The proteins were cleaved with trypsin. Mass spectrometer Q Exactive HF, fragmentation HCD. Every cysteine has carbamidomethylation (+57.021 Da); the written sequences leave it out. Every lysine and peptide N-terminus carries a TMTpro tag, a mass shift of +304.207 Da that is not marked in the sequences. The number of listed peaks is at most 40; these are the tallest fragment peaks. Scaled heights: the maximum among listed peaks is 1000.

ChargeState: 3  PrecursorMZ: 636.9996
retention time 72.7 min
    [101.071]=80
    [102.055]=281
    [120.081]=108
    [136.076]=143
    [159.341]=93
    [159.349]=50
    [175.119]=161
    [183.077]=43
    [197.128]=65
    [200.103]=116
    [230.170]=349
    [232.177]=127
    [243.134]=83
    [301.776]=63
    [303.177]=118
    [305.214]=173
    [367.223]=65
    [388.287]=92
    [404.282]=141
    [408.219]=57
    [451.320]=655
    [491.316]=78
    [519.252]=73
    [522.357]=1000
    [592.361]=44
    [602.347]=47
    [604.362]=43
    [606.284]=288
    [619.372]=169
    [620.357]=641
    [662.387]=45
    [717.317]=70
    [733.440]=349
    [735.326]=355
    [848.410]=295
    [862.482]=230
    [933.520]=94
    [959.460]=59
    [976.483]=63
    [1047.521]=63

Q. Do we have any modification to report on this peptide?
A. None to report.

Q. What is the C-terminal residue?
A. R (arginine).

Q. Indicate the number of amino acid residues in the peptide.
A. 14 residues long.

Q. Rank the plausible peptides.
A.
1. VSELEAQLESSEQR	0.99

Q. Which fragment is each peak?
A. 101.071 -> Q immonium | 102.055 -> E immonium | 175.119 -> y(1) | 200.103 -> internal-AQ | 243.134 -> internal-EL | 303.177 -> y(2) | 305.214 -> intact tag | 404.282 -> b(1) | 491.316 -> b(2) | 519.252 -> y(4) | 592.361 -> a(3) | 602.347 -> b(3)-H2O | 606.284 -> y(5) | 620.357 -> b(3) | 717.317 -> y(6)-H2O | 733.440 -> b(4) | 735.326 -> y(6) | 848.410 -> y(7) | 862.482 -> b(5) | 933.520 -> b(6)

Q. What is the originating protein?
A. COP1-interactive protein 1 (CIP1, F4JZY1), residues 613 to 626; the same sequence is also encoded elsewhere (other genes: 4).

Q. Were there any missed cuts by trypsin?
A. There are none.

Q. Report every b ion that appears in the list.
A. b1, b2, b3, b4, b5 and b6.

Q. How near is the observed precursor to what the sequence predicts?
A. A theoretical m/z of 636.9993 puts the error at +0.5 ppm.